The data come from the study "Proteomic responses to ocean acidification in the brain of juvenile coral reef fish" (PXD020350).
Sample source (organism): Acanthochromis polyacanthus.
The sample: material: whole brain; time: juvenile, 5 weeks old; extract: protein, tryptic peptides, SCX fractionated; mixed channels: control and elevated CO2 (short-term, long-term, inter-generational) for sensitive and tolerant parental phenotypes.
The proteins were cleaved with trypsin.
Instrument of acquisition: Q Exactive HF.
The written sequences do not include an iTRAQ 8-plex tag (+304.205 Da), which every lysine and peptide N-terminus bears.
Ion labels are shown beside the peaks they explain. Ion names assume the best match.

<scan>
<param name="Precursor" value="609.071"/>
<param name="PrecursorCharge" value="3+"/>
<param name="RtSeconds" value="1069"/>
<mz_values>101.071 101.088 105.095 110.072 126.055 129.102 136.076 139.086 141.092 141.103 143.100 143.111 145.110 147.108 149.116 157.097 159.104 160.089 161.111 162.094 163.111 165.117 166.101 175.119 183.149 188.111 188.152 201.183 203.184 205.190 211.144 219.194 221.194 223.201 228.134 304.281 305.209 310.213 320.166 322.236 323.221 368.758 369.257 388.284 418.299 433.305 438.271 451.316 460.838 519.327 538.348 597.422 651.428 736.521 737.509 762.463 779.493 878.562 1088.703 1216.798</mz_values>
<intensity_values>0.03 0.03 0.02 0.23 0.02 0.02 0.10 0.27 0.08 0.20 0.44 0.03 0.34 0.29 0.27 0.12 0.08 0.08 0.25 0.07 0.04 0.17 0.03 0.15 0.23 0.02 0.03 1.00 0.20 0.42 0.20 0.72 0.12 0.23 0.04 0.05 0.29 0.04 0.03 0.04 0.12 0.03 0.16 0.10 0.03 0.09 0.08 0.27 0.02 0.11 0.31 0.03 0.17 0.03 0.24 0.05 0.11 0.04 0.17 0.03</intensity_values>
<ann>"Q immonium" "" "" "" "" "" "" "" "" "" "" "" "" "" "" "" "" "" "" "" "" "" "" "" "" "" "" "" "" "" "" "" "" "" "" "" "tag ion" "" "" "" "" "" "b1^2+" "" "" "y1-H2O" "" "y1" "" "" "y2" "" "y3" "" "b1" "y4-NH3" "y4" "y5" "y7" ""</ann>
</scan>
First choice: KPIVQLSK (0.99)
Formula: C63[13C]21H149N20[15N]3O20
Bonds covered: 6 of 7
Measured neutral mass: 1824.191 Da